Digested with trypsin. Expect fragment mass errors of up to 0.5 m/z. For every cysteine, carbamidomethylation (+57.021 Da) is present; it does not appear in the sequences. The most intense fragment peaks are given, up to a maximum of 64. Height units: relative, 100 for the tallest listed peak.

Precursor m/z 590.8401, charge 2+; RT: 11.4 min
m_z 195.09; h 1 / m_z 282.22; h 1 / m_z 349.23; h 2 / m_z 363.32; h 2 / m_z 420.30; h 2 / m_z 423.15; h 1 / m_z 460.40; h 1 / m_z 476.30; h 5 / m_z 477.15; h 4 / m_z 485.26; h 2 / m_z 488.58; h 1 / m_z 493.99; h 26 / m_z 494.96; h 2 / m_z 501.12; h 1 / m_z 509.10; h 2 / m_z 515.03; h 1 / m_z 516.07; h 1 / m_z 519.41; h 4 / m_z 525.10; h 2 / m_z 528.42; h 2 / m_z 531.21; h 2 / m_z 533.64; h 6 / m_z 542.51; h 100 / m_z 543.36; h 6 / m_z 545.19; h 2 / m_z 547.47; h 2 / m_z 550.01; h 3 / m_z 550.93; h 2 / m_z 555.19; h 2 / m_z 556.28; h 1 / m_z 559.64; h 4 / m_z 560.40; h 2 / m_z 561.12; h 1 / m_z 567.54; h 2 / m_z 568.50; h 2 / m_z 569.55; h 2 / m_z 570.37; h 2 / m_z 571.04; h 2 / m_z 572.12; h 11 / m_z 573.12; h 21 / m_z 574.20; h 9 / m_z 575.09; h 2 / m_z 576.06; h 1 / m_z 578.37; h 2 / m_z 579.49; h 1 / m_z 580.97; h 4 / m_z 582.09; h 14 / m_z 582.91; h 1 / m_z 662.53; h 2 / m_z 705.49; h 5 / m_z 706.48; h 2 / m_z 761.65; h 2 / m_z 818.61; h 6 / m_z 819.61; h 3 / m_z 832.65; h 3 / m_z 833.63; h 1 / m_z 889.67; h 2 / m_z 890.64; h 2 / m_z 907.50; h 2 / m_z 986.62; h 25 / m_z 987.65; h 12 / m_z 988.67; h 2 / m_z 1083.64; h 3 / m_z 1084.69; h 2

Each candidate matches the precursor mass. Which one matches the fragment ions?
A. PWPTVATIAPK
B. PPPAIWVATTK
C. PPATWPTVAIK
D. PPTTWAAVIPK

B, PPPAIWVATTK.

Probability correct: 0.99
Peaks accounted for:
mz,ion
420.30,y4
476.30,b5
493.99,y9++
519.41,y5
542.51,y10++
582.09,precursor-H2O++
705.49,y6
706.48,y6 isotope
818.61,y7
819.61,y7 isotope
832.65,b8
833.63,b8 isotope
889.67,y8
986.62,y9
987.65,y9 isotope
1083.64,y10
1084.69,y10 isotope